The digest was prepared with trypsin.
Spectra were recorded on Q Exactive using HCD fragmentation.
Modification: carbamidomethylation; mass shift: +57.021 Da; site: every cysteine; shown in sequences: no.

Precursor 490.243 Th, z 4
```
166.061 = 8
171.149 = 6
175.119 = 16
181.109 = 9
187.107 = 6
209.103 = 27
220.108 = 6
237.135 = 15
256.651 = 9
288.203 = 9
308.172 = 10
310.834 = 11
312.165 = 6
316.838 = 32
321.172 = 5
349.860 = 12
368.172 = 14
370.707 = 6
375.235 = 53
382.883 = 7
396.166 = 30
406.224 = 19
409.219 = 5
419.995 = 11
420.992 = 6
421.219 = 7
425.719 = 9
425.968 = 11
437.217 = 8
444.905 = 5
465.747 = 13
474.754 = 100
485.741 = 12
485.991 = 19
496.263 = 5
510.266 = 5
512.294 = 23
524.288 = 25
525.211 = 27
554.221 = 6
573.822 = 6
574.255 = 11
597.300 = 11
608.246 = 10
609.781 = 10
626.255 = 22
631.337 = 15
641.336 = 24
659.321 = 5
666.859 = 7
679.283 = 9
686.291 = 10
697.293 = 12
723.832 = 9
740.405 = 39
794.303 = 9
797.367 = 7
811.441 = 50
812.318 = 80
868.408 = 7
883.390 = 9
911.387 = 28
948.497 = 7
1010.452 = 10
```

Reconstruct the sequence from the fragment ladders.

For precursor m/z 490.243 and charge 4+: neutral mass 1956.943 Da.

y series, read from the C-terminus, beginning at water plus a proton (19.018):
y1 175.119: +156.101 = R
y2 288.203: +113.084 = L/I
y3 375.235: +87.032 = S
y4 512.294: +137.059 = H
y5 641.336: +129.042 = E
y6 740.405: +99.069 = V
y7 811.441: +71.036 = A
y8 948.497: +137.056 = H
Going from the last y ion to the whole peptide (MH+): 1009.45 = a gap (residues unknown)

b fragments, read from the N-terminus, starting with one proton (1.007):
b ion 396.166: +395.159 = a gap (residues unknown)
b ion 525.211: +129.045 = E
b ion 626.255: +101.044 = T
b ion 697.293: +71.038 = A
b ion 812.318: +115.025 = D
b ion 911.387: +99.069 = V
b ion 1010.452: +99.065 = V

That gives [395.159 Da]ETADVVHAVEHSLR; these steps do not settle the rest. Mass does not tell L from I, so L stands for either.

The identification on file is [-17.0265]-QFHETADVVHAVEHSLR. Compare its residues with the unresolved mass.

- [-17.0265]-QFH: calculated 395.159, observed 395.159
Calculated mass 1956.944 Da; observed 1956.943 Da.

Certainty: 0.99
Marked peaks: 175.119 [y(1)], 181.109 [internal HA-CO], 209.103 [internal HA], 237.135 [internal VH], 256.651 [y(4)++], 288.203 [y(2)], 308.172 [internal VHA], 312.165 [y(5)-H2O++], 316.838 [y(8)+++], 321.172 [y(5)++], 349.860 [y(9)+++], 368.172 [a(3)], 370.707 [y(6)++], 375.235 [y(3)], 382.883 [y(10)+++], 396.166 [b(3)], 406.224 [y(7)++], 425.719 [y(15)++++], 425.968 [y(15)++++ isotope], 437.217 [internal HAVE], 444.905 [y(12)+++], 465.747 [y(8)-H2O++], 474.754 [y(8)++], 485.741 [prec-H2O++++], 485.991 [prec-NH3++++], 512.294 [y(4)], 524.288 [y(9)++], 525.211 [b(4)], 573.822 [y(10)++], 574.255 [b(10)++], 608.246 [b(5)-H2O], 609.781 [b(11)++], 626.255 [b(5)], 631.337 [y(11)++], 641.336 [y(5)], 659.321 [b(12)++], 666.859 [y(12)++], 679.283 [b(6)-H2O], 697.293 [b(6)], 723.832 [b(13)++], 740.405 [y(6)], 794.303 [b(7)-H2O], 811.441 [y(7)], 812.318 [b(7)], 883.390 [a(8)], 911.387 [b(8)], 948.497 [y(8)], 1010.452 [b(9)]